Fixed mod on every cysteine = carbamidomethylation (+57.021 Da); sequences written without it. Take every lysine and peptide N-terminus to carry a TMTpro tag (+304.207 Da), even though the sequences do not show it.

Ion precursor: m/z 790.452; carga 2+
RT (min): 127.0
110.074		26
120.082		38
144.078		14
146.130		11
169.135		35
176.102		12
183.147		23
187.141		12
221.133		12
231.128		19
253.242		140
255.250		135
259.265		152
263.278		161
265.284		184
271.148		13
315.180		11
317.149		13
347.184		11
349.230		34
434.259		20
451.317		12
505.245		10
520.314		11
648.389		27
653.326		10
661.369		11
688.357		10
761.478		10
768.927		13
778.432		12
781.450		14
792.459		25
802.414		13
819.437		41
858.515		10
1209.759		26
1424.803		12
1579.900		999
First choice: EITIPVTFEAR
Confidence: more likely than not
Observed mass: 1578.889 Da
Peak annotations:
| m/z | ion |
|---|---|
| 120.082 | immonium F |
| 434.259 | b1 |
| 505.245 | y4-NH3 |
| 648.389 | b3 |
| 761.478 | b4 |
| 781.450 | p-H2O++ |
| 802.414 | y7-NH3 |
| 819.437 | y7 |
| 858.515 | b5 |
| 1579.900 | p |

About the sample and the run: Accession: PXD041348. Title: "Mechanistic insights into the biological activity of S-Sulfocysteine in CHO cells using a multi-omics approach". Sampled organism(s): Cricetulus griseus. The sample: run type: fraction series; strain: CHO-K1 GS; material: cells; extract: tryptic peptides, high pH reversed-phase fraction; fraction: fraction 3. The proteins underwent trypsin digestion. The instrument used was timsTOF Pro.